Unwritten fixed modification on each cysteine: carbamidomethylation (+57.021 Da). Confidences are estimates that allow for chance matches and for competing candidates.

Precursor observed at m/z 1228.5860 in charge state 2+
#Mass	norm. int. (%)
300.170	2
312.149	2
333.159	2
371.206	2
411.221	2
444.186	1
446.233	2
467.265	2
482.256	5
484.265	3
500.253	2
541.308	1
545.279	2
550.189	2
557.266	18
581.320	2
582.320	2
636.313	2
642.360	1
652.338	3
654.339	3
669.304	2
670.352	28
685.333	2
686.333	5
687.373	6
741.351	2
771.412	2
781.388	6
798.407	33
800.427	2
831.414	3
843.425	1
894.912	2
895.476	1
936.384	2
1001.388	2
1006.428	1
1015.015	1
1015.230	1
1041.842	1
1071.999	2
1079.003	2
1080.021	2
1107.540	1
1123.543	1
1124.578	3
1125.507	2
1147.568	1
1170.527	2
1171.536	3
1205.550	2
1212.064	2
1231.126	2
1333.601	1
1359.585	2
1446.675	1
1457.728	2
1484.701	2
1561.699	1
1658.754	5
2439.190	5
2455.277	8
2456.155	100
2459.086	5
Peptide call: IWEQIQPDLYTNDVCVATYK (almost certain, 99%)
Modifications: only the fixed ones
Chemical formula: C111H166N26O35S
Calculated mass: 2455.1730 Da
Bond coverage: 12 of 19
Protein match: Aminoacyl tRNA synthetase complex interacting multifunctional protein 1 (AIMP1, Q3ZBX5)
Position in protein: 280-299
Organism: Bos taurus
Fragment matches: y3 = 411.221, y4 = 482.256, y5 = 581.320, y6 = 741.351, y10 = 1170.527, y11 = 1333.601, y12 = 1446.675, y13 = 1561.699, y14 = 1658.754, y18^2+ = 1079.003, b2 = 300.170, b4 = 557.266, b5 = 670.352, b6 = 798.407, b7 = 895.476, b5-18 = 652.338, b6-17 = 781.388, b12-17 = 1484.701, precursor = 2456.155, internal-WEQ = 444.186

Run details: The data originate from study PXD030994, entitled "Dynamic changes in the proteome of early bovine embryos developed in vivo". The sample was obtained from Bos taurus. Sample details: strain: Holstein (donor dams); material: pooled embryos; setting: developed in vivo; time: 8-12 cell stage. Enzyme used for proteolysis: trypsin. Analysis was carried out on timsTOF Pro.